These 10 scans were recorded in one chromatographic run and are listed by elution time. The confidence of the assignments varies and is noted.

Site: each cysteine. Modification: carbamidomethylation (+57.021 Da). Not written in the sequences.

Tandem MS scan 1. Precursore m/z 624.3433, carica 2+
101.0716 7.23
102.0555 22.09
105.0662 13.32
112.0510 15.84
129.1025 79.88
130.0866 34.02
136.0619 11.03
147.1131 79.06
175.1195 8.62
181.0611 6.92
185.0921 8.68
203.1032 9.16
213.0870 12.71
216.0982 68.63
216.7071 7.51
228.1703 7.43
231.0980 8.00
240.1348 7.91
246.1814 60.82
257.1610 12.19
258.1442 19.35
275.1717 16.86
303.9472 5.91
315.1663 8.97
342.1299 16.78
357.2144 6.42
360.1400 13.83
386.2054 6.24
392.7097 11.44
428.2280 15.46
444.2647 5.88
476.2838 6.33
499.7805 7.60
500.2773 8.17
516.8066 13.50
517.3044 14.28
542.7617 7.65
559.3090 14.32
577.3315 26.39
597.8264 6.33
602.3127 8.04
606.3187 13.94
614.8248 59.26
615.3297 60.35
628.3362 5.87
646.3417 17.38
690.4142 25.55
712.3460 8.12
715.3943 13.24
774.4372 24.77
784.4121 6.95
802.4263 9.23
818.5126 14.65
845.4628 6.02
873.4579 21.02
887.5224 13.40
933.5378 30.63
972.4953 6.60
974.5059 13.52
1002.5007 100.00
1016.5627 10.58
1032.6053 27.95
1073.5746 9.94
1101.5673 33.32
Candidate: RGPAYGLSAEVK
Estimated probability: 99%
Fragment assignments: 102.0555 is imm E, 129.1025 is y1-H2O, 130.0866 is y1-NH3, 147.1131 is y1, 228.1703 is y2-H2O, 240.1348 is int GLS-H2O, 246.1814 is y2, 258.1442 is int GLS, 357.2144 is y3-H2O, 392.7097 is b8-H2O++, 428.2280 is b9-H2O++, 602.3127 is b6, 615.3297 is prec-H2O++, 715.3943 is b7, 784.4121 is b8-H2O, 802.4263 is b8, 845.4628 is a9, 873.4579 is b9, 974.5059 is a10, 1002.5007 is b10, 1073.5746 is y11-H2O, 1101.5673 is b11

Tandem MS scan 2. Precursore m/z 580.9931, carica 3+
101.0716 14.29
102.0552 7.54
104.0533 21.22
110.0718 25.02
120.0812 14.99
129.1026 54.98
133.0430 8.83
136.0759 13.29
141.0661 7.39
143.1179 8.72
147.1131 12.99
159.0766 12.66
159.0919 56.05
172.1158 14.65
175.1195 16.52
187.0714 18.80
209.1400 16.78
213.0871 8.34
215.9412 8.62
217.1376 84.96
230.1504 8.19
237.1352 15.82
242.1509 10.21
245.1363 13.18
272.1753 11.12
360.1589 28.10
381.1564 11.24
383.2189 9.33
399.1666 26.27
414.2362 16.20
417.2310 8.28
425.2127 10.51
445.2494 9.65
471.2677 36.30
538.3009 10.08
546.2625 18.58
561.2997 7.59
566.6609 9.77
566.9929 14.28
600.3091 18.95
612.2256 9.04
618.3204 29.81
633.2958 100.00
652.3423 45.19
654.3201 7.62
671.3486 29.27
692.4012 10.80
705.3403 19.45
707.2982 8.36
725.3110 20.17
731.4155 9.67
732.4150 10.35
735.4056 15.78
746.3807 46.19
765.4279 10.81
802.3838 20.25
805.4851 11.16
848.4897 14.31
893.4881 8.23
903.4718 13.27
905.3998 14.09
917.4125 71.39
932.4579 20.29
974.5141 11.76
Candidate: HVSTLNIQLSDSK(+43.01)KK
Estimated probability: 50%
Other candidates: HVSTLNIQLSDSKK(+43.01)K - 25%; something unlisted - 25%
Fragment assignments (top candidate): 101.0716 is imm Q, 110.0718 is imm H, 129.1026 is y1-H2O, 147.1131 is y1, 209.1400 is a2, 237.1352 is b2, 383.2189 is b7++, 425.2127 is b4, 538.3009 is b5, 652.3423 is b6, 735.4056 is y6, 765.4279 is b7, 848.4897 is y7, 893.4881 is b8

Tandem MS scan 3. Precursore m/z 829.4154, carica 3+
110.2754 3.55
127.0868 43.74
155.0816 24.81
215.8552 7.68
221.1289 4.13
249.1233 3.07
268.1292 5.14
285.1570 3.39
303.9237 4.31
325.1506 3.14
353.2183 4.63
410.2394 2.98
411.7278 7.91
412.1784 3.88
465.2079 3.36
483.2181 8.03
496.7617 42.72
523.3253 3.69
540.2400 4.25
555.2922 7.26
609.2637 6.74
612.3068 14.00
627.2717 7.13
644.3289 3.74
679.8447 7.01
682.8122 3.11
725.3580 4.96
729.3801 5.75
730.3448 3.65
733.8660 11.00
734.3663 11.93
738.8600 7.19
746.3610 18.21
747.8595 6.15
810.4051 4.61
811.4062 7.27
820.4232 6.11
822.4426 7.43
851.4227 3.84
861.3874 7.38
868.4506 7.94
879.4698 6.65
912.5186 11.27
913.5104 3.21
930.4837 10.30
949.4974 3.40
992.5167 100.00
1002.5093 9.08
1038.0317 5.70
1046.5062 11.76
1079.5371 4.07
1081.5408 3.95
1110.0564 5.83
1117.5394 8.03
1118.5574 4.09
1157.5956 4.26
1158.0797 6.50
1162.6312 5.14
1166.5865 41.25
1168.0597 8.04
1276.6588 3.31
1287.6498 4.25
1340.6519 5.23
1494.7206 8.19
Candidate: GPP(+15.99)GSAGSP(+15.99)GKDGLNGLP(+15.99)GPIGP(+15.99)P(+15.99)GPR
Estimated probability: 35%
Other candidates: GPP(+15.99)GSAGSP(+15.99)GKDGLNGLP(+15.99)GPIGPP(+15.99)GP(+15.99)R - 35%; something unlisted - 30%
Fragment assignments (top candidate): 127.0868 is a2, 155.0816 is b2, 268.1292 is b3, 285.1570 is int GLN, 325.1506 is b4, 411.7278 is y8++, 412.1784 is b5, 465.2079 is b6-H2O, 483.2181 is b6, 496.7617 is y10++, 540.2400 is b7, 555.2922 is y5, 609.2637 is b8-H2O, 612.3068 is y6, 627.2717 is b8, 682.8122 is b16-NH3++, 738.8600 is b17-H2O++, 747.8595 is b17++, 810.4051 is y26+++, 822.4426 is y8, 879.4698 is y9, 930.4837 is y19++, 992.5167 is y10, 1002.5093 is y21++, 1038.0317 is y22++, 1079.5371 is b24++, 1081.5408 is y23++, 1110.0564 is y24++, 1158.0797 is y25-NH3++, 1162.6312 is y12, 1166.5865 is y25++, 1276.6588 is y13, 1494.7206 is b17

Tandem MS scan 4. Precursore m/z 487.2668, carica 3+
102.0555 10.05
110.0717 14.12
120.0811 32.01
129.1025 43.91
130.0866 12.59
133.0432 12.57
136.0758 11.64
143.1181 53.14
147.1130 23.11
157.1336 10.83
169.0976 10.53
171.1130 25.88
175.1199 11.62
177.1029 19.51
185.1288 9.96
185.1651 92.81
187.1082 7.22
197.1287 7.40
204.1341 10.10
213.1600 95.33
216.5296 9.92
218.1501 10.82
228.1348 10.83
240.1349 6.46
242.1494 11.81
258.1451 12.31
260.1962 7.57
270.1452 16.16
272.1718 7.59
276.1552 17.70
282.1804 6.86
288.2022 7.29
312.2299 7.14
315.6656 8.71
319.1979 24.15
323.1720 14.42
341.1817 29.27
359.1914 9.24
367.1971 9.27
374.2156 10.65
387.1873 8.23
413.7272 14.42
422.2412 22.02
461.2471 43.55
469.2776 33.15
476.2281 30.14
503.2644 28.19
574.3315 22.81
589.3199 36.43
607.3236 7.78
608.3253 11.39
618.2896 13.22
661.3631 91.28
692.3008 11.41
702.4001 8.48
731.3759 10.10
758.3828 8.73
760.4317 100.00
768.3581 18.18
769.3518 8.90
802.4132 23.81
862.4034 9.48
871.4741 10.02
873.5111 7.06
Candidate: Q(-17.03)KKFDQLLAEEK
Estimated probability: 55%
Other candidates: QKKFDQ(-17.03)LLAEEK - 15%; something unlisted - 30%
Fragment assignments (top candidate): 102.0555 is imm E, 120.0811 is imm F, 129.1025 is y1-H2O, 130.0866 is y1-NH3, 147.1130 is y1, 240.1349 is b2, 258.1451 is y2-H2O, 276.1552 is y2, 315.6656 is b5++, 387.1873 is y3-H2O, 589.3199 is y5, 702.4001 is y6, 758.3828 is b6, 871.4741 is b7

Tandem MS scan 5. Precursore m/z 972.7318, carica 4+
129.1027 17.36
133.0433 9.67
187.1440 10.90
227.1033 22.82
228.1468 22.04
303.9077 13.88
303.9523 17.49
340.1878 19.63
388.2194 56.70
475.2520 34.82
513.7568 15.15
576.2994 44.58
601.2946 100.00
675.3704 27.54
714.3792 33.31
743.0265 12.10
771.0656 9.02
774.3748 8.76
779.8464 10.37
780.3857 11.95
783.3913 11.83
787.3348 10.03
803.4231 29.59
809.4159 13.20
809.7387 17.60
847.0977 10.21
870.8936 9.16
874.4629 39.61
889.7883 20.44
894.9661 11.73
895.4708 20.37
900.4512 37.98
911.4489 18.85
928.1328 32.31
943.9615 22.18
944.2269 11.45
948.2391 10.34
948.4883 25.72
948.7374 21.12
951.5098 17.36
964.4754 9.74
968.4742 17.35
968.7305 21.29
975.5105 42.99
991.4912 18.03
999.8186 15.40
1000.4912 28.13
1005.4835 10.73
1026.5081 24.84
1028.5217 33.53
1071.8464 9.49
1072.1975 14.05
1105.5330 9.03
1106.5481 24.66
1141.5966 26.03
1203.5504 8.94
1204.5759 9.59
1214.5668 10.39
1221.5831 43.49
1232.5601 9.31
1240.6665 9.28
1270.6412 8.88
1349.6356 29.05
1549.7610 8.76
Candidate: RAPS(+79.97)VANIGSHCDLSLKIPEISIQDMTAQVTSPSGK
Estimated probability: 50%
Other candidates: RAPSVANIGS(+79.97)HCDLSLKIPEISIQDMTAQVTSPSGK - 25%; something unlisted - 25%
Fragment assignments (top candidate): 129.1027 is y1-H2O, 133.0433 is imm C(cam), 227.1033 is int PE, 228.1468 is b2, 340.1878 is int IPE, 388.2194 is y4, 475.2520 is y5, 576.2994 is y6, 675.3704 is y7, 774.3748 is b15-H3PO4++, 779.8464 is b14++, 780.3857 is b21+++, 803.4231 is y8, 809.4159 is b22+++, 847.0977 is b23+++, 870.8936 is b16-H2O++, 874.4629 is y9, 889.7883 is b24+++, 894.9661 is b17-H3PO4++, 895.4708 is b17-H3PO4++ iso1, 928.1328 is b25+++, 943.9615 is b17++, 948.2391 is prec-H3PO4++++, 948.4883 is prec-H3PO4++++ iso1, 948.7374 is prec-H3PO4++++ iso2, 951.5098 is b18-H3PO4++, 968.4742 is prec-NH3++++, 968.7305 is prec-NH3++++ iso1, 975.5105 is y10, 991.4912 is b18-H2O++, 1000.4912 is b18++, 1005.4835 is b27+++, 1071.8464 is b29+++, 1106.5481 is y11, 1203.5504 is y12-H2O, 1204.5759 is b22-H2O++, 1221.5831 is y12, 1349.6356 is y13, 1549.7610 is y15

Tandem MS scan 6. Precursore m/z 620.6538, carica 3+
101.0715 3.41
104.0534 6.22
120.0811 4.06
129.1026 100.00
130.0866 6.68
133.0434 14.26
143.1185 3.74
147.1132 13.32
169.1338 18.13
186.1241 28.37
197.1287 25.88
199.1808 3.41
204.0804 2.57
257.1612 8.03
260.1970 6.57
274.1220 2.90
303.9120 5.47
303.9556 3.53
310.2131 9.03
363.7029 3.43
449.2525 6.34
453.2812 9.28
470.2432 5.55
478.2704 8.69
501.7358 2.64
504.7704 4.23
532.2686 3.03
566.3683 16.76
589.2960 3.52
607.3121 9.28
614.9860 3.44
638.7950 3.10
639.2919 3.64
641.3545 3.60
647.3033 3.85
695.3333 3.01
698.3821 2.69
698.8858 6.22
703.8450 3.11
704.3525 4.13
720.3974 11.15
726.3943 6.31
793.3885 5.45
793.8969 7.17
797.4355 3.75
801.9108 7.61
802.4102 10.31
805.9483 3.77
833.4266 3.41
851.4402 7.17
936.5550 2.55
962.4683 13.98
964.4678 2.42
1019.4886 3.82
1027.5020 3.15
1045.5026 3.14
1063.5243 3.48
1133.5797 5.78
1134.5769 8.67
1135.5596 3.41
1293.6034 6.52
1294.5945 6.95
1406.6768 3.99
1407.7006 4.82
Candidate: AGKPVICATQ(-17.03)MLESMIK
Estimated probability: 75%
Other candidates: something unlisted - 25%
Fragment assignments: 101.0715 is a2, 104.0534 is imm M, 120.0811 is b3-H2O++, 129.1026 is y1-H2O, 130.0866 is y1-NH3, 133.0434 is imm C(cam), 147.1132 is y1, 257.1612 is b3, 260.1970 is y2, 310.2131 is int PVI, 363.7029 is b7++, 453.2812 is b5, 470.2432 is int PVIC, 478.2704 is y4, 532.2686 is y9++, 566.3683 is b6, 589.2960 is y5-H2O, 607.3121 is y5, 614.9860 is prec-NH3+++, 638.7950 is y11-H2O++, 639.2919 is y11-NH3++, 695.3333 is y12-H2O++, 720.3974 is y6, 726.3943 is b7, 793.3885 is y14-H2O++, 793.8969 is y14-NH3++, 797.4355 is b8, 802.4102 is y14++, 833.4266 is y7-H2O, 851.4402 is y7, 962.4683 is y8, 1045.5026 is y9-H2O, 1063.5243 is y9, 1294.5945 is y11

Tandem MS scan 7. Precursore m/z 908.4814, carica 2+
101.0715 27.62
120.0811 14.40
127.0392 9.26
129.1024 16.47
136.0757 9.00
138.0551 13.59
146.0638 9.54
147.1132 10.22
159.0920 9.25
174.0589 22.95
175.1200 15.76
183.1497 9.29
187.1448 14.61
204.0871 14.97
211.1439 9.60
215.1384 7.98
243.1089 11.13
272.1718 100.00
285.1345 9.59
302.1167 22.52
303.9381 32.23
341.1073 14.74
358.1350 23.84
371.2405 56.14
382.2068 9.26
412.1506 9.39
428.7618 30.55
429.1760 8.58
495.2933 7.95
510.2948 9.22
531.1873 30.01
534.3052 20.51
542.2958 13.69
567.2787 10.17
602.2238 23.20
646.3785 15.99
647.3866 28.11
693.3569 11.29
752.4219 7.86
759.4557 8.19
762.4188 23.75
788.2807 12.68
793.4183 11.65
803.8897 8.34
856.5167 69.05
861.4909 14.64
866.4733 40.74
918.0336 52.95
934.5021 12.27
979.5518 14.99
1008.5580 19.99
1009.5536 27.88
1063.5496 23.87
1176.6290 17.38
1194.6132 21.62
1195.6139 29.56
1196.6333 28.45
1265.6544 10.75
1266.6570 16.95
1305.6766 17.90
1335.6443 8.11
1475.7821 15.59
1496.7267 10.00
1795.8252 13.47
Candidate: unknown

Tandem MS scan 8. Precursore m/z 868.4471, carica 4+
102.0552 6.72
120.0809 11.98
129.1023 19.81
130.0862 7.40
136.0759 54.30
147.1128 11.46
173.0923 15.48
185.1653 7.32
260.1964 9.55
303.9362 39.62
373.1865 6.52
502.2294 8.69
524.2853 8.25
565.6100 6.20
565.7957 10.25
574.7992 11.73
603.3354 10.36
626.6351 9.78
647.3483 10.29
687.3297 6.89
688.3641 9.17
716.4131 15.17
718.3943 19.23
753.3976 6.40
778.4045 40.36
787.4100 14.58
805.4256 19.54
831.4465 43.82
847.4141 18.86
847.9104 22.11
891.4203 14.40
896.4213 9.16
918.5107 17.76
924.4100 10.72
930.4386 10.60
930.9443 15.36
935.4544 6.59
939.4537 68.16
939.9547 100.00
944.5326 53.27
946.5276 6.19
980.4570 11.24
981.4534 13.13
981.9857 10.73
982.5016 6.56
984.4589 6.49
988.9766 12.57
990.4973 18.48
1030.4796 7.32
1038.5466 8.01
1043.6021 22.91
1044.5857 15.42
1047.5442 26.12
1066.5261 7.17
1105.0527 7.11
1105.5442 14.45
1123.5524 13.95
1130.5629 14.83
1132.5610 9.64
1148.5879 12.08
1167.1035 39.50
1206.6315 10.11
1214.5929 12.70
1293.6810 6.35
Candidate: DRVYLASLETLDN(+0.98)GKPFQESYVLDLDEVIK
Estimated probability: 80%
Other candidates: something unlisted - 20%
Fragment assignments: 102.0552 is imm E, 120.0809 is imm F, 129.1023 is y1-H2O, 130.0862 is y1-NH3, 136.0759 is imm Y, 147.1128 is y1, 260.1964 is y2, 373.1865 is int PFQ, 502.2294 is int PFQE, 524.2853 is b9++, 565.7957 is b10-H2O++, 574.7992 is b10++, 603.3354 is y5, 647.3483 is b5, 716.4131 is y6, 718.3943 is b6, 787.4100 is b7-H2O, 805.4256 is b7, 831.4465 is y7, 918.5107 is b8, 944.5326 is y8, 1043.6021 is y9, 1047.5442 is b9, 1105.5442 is y19++, 1130.5629 is b10-H2O, 1148.5879 is b10, 1214.5929 is b21++, 1293.6810 is y11

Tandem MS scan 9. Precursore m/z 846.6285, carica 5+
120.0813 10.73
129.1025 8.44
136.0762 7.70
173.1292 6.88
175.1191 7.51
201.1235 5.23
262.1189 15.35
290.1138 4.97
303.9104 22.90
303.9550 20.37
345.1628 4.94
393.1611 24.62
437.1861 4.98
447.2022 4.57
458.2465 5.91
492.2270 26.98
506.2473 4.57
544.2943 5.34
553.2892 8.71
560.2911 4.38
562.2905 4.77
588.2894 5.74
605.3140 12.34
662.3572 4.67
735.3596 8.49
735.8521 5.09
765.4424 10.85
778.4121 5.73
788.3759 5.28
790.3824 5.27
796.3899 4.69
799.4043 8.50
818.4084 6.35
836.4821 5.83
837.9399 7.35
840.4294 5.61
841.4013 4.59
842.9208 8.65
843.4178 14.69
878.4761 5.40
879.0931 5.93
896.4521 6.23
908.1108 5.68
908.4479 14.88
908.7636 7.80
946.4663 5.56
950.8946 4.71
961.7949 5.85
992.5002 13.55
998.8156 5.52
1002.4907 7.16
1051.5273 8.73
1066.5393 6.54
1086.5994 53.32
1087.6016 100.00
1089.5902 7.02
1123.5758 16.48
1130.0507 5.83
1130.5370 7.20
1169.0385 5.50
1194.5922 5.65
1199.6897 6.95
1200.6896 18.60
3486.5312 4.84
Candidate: KYSVW(+31.99)IGGSILASLSTFQQM(+15.99)WISKPEYDEAGPSIVHR
Estimated probability: 35%
Other candidates: something unlisted - 65%
Fragment assignments: 120.0813 is imm F, 136.0762 is imm Y, 175.1191 is y1, 553.2892 is b10-H2O++, 562.2905 is b10++, 735.3596 is y13++, 765.4424 is y7, 796.3899 is y20+++, 799.4043 is y14++, 836.4821 is y8, 842.9208 is y15++, 843.4178 is y15++ iso1, 879.0931 is y22+++, 908.1108 is y23+++, 908.4479 is y23+++ iso1, 992.5002 is y17++, 1123.5758 is b10, 1130.0507 is y19++

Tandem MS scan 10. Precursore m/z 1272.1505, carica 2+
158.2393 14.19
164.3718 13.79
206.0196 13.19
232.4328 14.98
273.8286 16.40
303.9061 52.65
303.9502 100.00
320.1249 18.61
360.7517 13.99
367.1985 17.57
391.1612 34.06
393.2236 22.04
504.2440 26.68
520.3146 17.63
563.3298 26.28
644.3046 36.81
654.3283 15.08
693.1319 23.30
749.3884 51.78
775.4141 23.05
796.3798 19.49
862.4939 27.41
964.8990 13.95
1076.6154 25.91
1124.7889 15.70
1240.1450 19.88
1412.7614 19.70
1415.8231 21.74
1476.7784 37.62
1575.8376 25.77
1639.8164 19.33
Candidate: W(+31.99)TAISALEYGM(+15.99)PVTLIGEAVFAR
Estimated probability: 25%
Other candidates: W(+31.99)TAISALEYGMP(+15.99)VTLIGEAVFAR - 10%; something unlisted - 65%
Fragment assignments (top candidate): 320.1249 is b2, 391.1612 is b3, 393.2236 is y3, 504.2440 is b4, 563.3298 is y5, 644.3046 is b6-H2O, 749.3884 is y7, 862.4939 is y8, 1076.6154 is y10, 1240.1450 is prec-CH4SO++, 1476.7784 is y14

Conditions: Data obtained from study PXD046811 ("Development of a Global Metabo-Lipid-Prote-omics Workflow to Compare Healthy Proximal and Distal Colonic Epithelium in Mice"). The origin of the sample is Mus musculus. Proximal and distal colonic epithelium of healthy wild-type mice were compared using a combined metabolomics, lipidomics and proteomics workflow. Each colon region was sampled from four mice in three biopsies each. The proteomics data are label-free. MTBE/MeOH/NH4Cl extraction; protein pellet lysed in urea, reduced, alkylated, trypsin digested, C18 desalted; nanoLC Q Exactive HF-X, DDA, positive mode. The sample: genotype: wild type; health: healthy. Digestion was done with trypsin. Recorded with HCD fragmentation (instrument: Q Exactive HF-X).